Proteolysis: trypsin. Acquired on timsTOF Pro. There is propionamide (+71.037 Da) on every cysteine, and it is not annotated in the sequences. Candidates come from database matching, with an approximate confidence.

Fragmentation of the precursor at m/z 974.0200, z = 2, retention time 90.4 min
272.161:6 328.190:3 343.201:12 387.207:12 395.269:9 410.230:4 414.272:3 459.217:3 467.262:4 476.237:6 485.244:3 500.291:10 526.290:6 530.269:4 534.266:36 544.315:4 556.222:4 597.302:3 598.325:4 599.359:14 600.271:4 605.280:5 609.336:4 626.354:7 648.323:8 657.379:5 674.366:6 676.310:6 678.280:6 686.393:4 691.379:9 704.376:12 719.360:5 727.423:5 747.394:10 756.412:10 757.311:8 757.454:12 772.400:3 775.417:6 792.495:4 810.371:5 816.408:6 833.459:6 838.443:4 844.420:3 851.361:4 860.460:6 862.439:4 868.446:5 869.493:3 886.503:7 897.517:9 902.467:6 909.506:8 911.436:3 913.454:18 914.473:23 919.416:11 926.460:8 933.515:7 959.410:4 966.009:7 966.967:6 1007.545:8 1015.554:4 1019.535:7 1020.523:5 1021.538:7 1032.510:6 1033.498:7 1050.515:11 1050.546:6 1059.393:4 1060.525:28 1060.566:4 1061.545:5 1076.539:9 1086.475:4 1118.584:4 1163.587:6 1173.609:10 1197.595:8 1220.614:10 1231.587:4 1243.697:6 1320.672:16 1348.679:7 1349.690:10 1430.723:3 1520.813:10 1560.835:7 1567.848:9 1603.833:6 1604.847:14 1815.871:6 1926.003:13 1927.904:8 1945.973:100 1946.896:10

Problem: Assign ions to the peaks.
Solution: 534.266 (y4); 704.376 (y6); 775.417 (y7); 862.439 (y8); 1050.515 (y10); 1163.587 (y11); 1220.614 (y12); 1348.679 (y14); 1560.835 (y16); 387.207 (b3); 500.291 (b4); 599.359 (b5); 727.423 (b7); 897.517 (b9); 844.420 (y8-H2O); 1032.510 (y10-H2O); 1033.498 (y10-NH3); 1430.723 (y15-NH3); 772.400 (y16-NH3++); 1349.690 (y14 M+1)

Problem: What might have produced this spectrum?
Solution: VICLVGAGISTSAGIPDFR (confidence 0.99)

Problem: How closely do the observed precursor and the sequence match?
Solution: The calculated value is m/z 974.0220, and the resulting error is -2.1 ppm.

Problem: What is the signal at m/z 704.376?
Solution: At m/z 704.376 the ion is y6, which denotes the last 6 residues (GIPDFR), charge 1+.

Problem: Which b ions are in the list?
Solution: b3, b4, b5, b7 and b9.